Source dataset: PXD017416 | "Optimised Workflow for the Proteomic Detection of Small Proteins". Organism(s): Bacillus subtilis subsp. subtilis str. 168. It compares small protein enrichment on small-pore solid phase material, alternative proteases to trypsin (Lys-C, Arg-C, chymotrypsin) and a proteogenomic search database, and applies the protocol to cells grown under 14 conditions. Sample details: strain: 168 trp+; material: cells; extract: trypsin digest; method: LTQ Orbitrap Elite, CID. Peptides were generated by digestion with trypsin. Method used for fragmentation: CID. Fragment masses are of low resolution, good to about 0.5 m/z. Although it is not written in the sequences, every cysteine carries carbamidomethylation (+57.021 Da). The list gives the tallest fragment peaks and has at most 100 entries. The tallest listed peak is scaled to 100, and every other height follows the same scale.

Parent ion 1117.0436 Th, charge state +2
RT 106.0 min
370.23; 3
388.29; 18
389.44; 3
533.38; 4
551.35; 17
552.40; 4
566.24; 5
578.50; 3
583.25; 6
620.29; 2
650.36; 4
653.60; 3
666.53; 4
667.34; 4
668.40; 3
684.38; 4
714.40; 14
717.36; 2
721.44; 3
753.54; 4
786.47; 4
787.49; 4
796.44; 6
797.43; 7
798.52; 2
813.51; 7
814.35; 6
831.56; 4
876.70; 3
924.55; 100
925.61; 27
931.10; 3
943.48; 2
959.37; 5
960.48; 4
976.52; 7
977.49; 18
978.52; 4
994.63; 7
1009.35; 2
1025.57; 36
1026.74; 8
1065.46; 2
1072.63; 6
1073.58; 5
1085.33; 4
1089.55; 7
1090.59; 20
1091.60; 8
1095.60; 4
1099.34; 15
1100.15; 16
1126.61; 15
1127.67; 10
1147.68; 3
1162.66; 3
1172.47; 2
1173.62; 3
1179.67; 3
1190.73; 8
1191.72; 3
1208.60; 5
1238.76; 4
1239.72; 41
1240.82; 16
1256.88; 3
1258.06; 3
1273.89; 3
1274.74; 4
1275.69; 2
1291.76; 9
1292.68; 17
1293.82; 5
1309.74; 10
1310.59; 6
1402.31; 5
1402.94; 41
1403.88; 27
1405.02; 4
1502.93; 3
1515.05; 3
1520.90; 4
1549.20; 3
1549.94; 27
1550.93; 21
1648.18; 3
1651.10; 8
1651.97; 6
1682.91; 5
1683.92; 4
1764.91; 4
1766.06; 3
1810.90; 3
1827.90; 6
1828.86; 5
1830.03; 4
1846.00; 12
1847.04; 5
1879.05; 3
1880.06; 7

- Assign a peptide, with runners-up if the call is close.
  PQENNTFYITTPIYYPSGK
Reliability: 0.99

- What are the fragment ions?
  m/z 388.29: y4
m/z 551.35: y5
m/z 714.40: y6
m/z 924.55: y8
m/z 1025.57: y9
m/z 1126.61: y10
m/z 1239.72: y11
m/z 1402.94: y12
m/z 1549.94: y13
m/z 1764.91: y15
m/z 1879.05: y16
m/z 583.25: b5
m/z 684.38: b6
m/z 831.56: b7
m/z 994.63: b8
m/z 1208.60: b10
m/z 1309.74: b11
m/z 1682.91: b14
m/z 1846.00: b15
m/z 370.23: y4-H2O
m/z 533.38: y5-H2O
m/z 566.24: b5-NH3
m/z 667.34: b6-NH3
m/z 813.51: b7-H2O
m/z 976.52: b8-H2O
m/z 977.49: b8-NH3
m/z 1089.55: b9-H2O
m/z 1090.59: b9-NH3
m/z 1190.73: b10-H2O
m/z 1291.76: b11-H2O
m/z 1292.68: b11-NH3
m/z 1827.90: b15-H2O
m/z 389.44: y4 iso1
m/z 552.40: y5 iso1
m/z 925.61: y8 iso1
m/z 978.52: b8-NH3 iso1
m/z 1026.74: y9 iso1
m/z 1091.60: b9-NH3 iso1
m/z 1127.67: y10 iso1
m/z 1240.82: y11 iso1
m/z 1293.82: b11-NH3 iso1
m/z 1310.59: b11 iso1
m/z 1403.88: y12 iso1
m/z 1550.93: y13 iso1
m/z 1683.92: b14 iso1
m/z 1766.06: y15 iso1
m/z 1847.04: b15 iso1

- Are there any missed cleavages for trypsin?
  Zero.

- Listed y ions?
  y4, y5, y6, y8, y9, y10, y11, y12, y13, y15 and y16.

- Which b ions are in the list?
  b5, b6, b7, b8, b10, b11, b14 and b15.

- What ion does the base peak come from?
  The ion y8 gives the peak at m/z 924.55; it corresponds to the last 8 residues (PIYYPSGK), charge 1+.